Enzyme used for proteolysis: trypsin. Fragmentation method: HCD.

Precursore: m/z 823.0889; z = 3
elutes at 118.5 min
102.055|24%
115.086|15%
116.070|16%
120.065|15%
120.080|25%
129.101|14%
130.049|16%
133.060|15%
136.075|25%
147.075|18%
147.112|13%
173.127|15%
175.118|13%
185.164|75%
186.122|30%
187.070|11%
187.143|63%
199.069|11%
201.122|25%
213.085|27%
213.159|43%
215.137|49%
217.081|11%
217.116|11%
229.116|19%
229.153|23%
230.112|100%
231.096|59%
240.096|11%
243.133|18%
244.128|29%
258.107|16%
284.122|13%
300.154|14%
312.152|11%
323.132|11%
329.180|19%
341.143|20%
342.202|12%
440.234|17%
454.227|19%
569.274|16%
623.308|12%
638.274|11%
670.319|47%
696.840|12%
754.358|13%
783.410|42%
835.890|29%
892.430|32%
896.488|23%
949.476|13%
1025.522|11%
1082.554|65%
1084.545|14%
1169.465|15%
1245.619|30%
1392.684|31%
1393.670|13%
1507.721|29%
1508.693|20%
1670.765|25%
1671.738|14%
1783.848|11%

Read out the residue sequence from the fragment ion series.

Since the precursor at m/z 823.0889 has charge 3+, its neutral mass is 2466.245 Da.

y ladder, starting at 19.018 for water plus a proton, read from the C-terminus:
y1 175.118: +156.100 = R
y3 440.234: +265.116 = perhaps H + Q (order unknown)
y4 569.274: +129.040 = E
y5 670.319: +101.045 = T
y6 783.410: +113.091 = L/I
y7 896.488: +113.078 = L/I
y8 1025.522: +129.034 = E
y9 1082.554: +57.032 = G
y10 1245.619: +163.065 = Y
y11 1392.684: +147.065 = F
y12 1507.721: +115.037 = D
y13 1670.765: +163.044 = Y
y14 1783.848: +113.083 = L/I
Delta mass, final y ion to intact peptide (MH+): 683.40 = an open gap

Reading the b ions from the N-terminus, with a proton (1.007) as the start:
b2 213.159: +212.152 = perhaps L/I + V (order unknown)
b3 342.202: +129.043 = E

b 342.202 plus y 1783.848 differs from the neutral mass plus two protons by 342.21 = an open gap

The steps fix <gap 212.152>E<gap 342.21>LYDFYGELLTE<gap 265.116>R, where a mass stands for residues that they leave open. Any L could be I.

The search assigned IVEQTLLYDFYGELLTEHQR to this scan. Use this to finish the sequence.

- IV: calculated 212.152, observed 212.152
- QTL: calculated 342.190, observed 342.21
- HQ: calculated 265.117, observed 265.116
Total: 2466.243 Da calculated, 2466.245 Da from the precursor.

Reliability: very high
Annotation: 230.112 (internal QT), 185.164 (a2), 1082.554 (y9), 187.143 (internal TL-CO), 231.096 (internal TE), 215.137 (internal TL), 670.319 (y5), 213.159 (b2), 783.410 (y6), 892.430 (y14(2+)), 1392.684 (y11), 1245.619 (y10), 1507.721 (y12), 835.890 (y13(2+)), 213.085 (internal TE-H2O), 201.122 (internal VE-CO), 136.075 (Imm-Y), 1670.765 (y13), 120.080 (Imm-F), 102.055 (Imm-E), 896.488 (y7), 229.116 (internal VE), 243.133 (internal EL), 440.234 (y3), 258.107 (internal EQ), 569.274 (y4), 300.154 (internal GEL), 754.358 (y12(2+)), 175.118 (y1), 696.840 (y11(2+)), 342.202 (b3), 623.308 (y10(2+)), 240.096 (internal EQ-H2O), 187.070 (internal GE), 1025.522 (y8), 1783.848 (y14)